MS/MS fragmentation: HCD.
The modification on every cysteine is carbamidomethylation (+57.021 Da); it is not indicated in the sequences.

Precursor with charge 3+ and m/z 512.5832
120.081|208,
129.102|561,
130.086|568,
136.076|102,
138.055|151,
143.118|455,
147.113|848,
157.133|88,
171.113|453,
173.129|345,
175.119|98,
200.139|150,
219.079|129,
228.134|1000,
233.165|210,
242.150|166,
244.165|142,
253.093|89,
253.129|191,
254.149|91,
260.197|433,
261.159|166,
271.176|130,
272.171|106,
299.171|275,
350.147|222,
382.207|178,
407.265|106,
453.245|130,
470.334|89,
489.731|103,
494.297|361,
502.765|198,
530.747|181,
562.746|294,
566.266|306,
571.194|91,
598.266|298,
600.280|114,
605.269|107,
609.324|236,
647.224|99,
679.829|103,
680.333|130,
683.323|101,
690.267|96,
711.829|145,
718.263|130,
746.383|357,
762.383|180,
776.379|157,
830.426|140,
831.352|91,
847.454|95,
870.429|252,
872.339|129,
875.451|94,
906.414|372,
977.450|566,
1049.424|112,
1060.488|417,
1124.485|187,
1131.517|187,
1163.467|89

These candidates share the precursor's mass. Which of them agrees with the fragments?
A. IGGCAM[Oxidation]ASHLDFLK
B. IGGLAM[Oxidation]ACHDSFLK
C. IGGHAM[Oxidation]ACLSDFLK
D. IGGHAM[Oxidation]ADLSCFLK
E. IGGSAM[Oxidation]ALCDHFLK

Answer B: IGGLAM[Oxidation]ACHDSFLK. Matched b and y fragment ions: 7 for A, 15 for B, 8 for C, 7 for D and 7 for E.

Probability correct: 99%
Assigned peaks:
mz,ion
120.081,imm(F)
129.102,y1-H2O+
130.086,y1-NH3+
143.118,a2+
147.113,y1+
171.113,b2+
200.139,a3+
219.079,int AM[Oxidation]
228.134,b3+
233.165,int FL-CO
242.150,int GLA
253.093,int HD
260.197,y2+
261.159,int FL
299.171,int GGLA
407.265,y3+
494.297,y4+
530.747,y9-CH4SO++
562.746,y9++
566.266,y10-CH4SO++
598.266,y10++
609.324,y5+
679.829,y13-CH4SO++
680.333,y13-CH4SO++ iso1
683.323,y12++
711.829,y13++
746.383,y6+
906.414,y7+
977.450,y8+
1060.488,y9-CH4SO+
1124.485,y9+
1131.517,y10-CH4SO+